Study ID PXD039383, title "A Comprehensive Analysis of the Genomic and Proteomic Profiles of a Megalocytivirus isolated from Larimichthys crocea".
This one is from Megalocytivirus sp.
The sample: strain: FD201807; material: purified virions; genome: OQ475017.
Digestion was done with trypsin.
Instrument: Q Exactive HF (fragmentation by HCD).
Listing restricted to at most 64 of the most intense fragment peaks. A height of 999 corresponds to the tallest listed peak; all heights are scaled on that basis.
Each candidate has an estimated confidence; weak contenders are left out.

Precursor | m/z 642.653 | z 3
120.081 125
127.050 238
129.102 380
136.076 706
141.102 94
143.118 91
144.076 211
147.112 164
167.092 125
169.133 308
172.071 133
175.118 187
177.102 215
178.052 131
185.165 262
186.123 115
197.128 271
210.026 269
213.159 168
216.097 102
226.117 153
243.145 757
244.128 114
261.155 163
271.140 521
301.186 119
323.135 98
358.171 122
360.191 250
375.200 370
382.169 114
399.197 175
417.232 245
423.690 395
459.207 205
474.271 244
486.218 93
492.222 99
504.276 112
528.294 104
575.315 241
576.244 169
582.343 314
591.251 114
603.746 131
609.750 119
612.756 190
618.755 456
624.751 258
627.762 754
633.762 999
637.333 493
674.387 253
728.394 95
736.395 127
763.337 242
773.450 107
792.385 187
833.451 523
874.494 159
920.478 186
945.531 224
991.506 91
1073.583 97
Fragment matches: {"y1+ +K": 147.112, "y2+ +N": 261.155, "y3+ +N": 375.200, "y4+ +V": 474.271, "y5+ +Y": 637.333, "y6+ +V": 736.395, "y7+ +P": 833.451, "y7++": 417.232, "y8+ +S": 920.478, "y9+ +A": 991.506, "b1+ +[Carbamidomethyl]-N": 172.071, "b2+ +V": 271.140, "b3+ +Q": 399.197, "b6+ +SNY": 763.337, "y1-H2O+": 129.102, "y2-NH3+": 244.128, "y3-NH3+": 358.171, "y6-NH3++": 360.191, "b3-NH3+": 382.169, "a1+": 144.076, "a2+": 243.145, "immonium Y": 136.076}
Top hit: [Carbamidomethyl]-NVQSNYTAASPVYVNNK
ID confidence: strong, 90%
Competing matches: none
Modified residues: carbamidomethylation on the N-terminus; Molecular formula: C83H128N24O29; Calculated monoisotopic mass: 1924.9279 Da; Intensity explained: 41%; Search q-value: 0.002; Neutral mass: 1924.937 Da